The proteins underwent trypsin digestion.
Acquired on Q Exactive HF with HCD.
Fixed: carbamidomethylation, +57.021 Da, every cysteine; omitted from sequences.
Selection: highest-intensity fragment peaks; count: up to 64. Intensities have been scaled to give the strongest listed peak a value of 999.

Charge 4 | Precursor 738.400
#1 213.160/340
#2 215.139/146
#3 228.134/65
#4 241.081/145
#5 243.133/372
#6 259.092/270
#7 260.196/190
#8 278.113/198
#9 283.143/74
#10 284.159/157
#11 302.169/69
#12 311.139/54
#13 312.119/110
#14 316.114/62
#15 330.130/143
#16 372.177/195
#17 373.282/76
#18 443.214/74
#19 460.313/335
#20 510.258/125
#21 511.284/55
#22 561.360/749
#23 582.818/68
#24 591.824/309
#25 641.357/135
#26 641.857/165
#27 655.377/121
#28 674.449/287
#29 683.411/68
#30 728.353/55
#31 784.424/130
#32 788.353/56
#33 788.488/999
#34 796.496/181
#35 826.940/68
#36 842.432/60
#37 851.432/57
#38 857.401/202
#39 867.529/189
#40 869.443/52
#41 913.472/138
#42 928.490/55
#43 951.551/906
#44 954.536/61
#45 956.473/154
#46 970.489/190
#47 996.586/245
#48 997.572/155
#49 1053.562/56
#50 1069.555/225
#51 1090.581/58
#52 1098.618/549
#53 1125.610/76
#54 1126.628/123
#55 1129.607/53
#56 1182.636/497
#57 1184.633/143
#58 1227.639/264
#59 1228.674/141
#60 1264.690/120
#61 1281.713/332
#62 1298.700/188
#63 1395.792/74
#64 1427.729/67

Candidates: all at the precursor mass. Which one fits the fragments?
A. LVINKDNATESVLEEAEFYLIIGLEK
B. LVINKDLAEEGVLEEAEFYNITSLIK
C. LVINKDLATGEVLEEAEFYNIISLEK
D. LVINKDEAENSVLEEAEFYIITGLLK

LVINKDLAEEGVLEEAEFYNITSLIK, listed as B. Looking at matched b and y ions, we get 3 for A, 21 for B, 6 for C and 6 for D.

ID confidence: very high
Identified fragments:
b2	213.160
int IT	215.139
int IN	228.134
int EE-H2O	241.081
int LE	243.133
int EE	259.092
y2	260.196
int YN	278.113
int FY-CO	283.143
int ITS-H2O	284.159
int ITS	302.169
int FY	311.139
int AEE-H2O	312.119
int EEG	316.114
int AEE	330.130
int LEE	372.177
y3	373.282
int LAEE	443.214
y4	460.313
y5	561.360
b11-H2O++	582.818
b11++	591.824
b12++	641.357
b12++ M+1	641.857
y6	674.449
b6	683.411
y7	788.488
b7	796.496
b15++	826.940
b8	867.529
y16++	913.472
y8	951.551
y9	1098.618
b10	1125.610
b11	1182.636
b12-NH3	1264.690
b12	1281.713
y11	1298.700
y12	1427.729